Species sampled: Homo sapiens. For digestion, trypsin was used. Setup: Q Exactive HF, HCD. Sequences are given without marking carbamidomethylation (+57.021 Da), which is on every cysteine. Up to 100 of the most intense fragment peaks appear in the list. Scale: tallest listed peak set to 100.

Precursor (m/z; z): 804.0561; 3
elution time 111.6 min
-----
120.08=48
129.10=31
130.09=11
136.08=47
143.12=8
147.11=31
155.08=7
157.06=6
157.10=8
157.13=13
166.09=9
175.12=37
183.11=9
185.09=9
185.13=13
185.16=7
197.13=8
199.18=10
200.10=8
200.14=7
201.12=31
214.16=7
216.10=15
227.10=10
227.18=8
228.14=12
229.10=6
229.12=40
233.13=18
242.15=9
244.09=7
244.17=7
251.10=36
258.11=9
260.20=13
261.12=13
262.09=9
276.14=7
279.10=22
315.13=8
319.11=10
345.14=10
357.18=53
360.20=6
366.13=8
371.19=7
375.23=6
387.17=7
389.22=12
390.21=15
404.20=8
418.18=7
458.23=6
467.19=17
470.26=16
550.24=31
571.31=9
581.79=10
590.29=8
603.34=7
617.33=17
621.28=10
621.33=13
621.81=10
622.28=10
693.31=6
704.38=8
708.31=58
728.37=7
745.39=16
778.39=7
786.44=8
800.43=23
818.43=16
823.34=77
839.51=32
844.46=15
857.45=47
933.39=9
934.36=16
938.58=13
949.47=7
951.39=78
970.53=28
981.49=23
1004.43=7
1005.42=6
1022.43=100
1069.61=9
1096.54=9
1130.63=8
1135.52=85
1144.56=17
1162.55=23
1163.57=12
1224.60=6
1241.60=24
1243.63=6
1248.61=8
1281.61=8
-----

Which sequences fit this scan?
VEQLFQVM(ox)NGILAQDSACSQR - 99%

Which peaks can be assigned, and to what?
175.12: y1; 390.21: y3; 550.24: y4; 621.28: y5; 708.31: y6; 823.34: y7; 951.39: y8; 1022.43: y9; 1135.52: y10; 229.12: b2; 357.18: b3; 470.26: b4; 617.33: b5; 745.39: b6; 844.46: b7; 1162.55: b10; 933.39: y8-H2O; 467.19: y8-H2O(2+); 728.37: b6-NH3; 201.12: a2; 157.13: int LA-CO; 185.13: int LA; 199.18: int IL-CO; 200.10: int AQ; 200.14: int QV-CO; 214.16: int QL-CO; 216.10: int SQ; 227.18: int IL; 228.14: int QV; 242.15: int QL; 244.09: int QD; 258.11: int EQ; 262.09: int M(ox)N; 276.14: int FQ; 315.13: int AQD; 319.11: int M(ox)NG; 371.19: int EQL; 389.22: int QLF; 418.18: int VM(ox)NG; 120.08: imm. F

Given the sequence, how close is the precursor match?
With a calculated m/z of 804.0545, the error comes to +2.0 ppm.

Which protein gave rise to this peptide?
DNA-dependent protein kinase catalytic subunit (PRKDC, P78527), residues 3764 to 3784.

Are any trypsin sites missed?
No missed sites.